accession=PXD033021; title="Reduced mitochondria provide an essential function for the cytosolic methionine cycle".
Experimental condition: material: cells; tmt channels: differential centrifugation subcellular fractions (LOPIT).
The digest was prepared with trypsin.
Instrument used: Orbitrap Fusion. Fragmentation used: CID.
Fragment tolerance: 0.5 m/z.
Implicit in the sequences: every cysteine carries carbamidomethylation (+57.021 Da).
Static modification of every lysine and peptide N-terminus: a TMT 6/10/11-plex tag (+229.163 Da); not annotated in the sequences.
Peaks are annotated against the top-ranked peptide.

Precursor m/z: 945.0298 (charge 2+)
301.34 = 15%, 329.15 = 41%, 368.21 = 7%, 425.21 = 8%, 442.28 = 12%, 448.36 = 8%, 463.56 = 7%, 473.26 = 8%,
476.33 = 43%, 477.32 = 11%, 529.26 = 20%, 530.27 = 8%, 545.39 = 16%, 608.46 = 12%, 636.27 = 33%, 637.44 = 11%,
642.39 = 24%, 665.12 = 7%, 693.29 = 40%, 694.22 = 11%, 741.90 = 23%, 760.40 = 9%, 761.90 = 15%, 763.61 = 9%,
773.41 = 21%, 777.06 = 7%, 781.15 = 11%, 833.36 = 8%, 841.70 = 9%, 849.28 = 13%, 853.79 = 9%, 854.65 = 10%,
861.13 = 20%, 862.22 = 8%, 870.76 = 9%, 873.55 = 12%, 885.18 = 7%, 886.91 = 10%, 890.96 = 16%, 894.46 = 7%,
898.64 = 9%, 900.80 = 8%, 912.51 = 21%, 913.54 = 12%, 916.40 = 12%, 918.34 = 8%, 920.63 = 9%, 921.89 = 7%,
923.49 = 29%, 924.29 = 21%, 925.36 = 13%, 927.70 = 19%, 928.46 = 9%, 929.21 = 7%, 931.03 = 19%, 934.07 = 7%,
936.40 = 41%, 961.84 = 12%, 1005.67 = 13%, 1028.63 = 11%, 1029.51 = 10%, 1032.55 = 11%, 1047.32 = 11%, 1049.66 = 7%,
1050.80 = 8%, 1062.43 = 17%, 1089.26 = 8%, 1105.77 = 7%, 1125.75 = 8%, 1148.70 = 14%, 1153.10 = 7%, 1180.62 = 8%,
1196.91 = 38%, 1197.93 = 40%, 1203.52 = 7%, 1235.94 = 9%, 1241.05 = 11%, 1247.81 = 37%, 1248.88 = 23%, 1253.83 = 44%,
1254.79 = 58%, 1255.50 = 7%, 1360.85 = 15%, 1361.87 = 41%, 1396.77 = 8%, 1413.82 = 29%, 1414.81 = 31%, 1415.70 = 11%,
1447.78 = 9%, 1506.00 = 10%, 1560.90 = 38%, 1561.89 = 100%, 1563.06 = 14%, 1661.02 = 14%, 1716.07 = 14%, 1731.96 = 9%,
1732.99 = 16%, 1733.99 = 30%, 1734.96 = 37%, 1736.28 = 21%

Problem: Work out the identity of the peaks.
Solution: 301.34 a1 | 329.15 b1 | 368.21 y3-NH3 | 425.21 y4-NH3 | 442.28 y4 | 448.36 a2 | 476.33 b2 | 477.32 b2 M+1 | 529.26 y5 | 530.27 y5 M+1 | 608.46 a3 | 636.27 b3 | 637.44 b3 M+1 | 642.39 y6 | 693.29 b4 | 694.22 b4 M+1 | 781.15 y15²⁺ | 920.63 a7 | 936.40 p-H2O²⁺ | 1028.63 y10 | 1049.66 b8 | 1148.70 b9 | 1196.91 y12 | 1247.81 b10 | 1248.88 b10 M+1 | 1253.83 y13 | 1360.85 b11 | 1396.77 y14-NH3 | 1413.82 y14 | 1414.81 y14 M+1 | 1447.78 b12 | 1560.90 y15

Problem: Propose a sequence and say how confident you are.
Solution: VFCGPASTVVLSGPLR, probability 99%

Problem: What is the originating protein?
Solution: Importin subunit alpha-1a (PAPYR_1830, A0ABQ8UVE2), residues 521 to 536.

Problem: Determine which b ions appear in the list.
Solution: b1, b2, b3, b4, b8, b9, b10, b11 and b12.

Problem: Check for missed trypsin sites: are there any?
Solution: Missed sites: 0.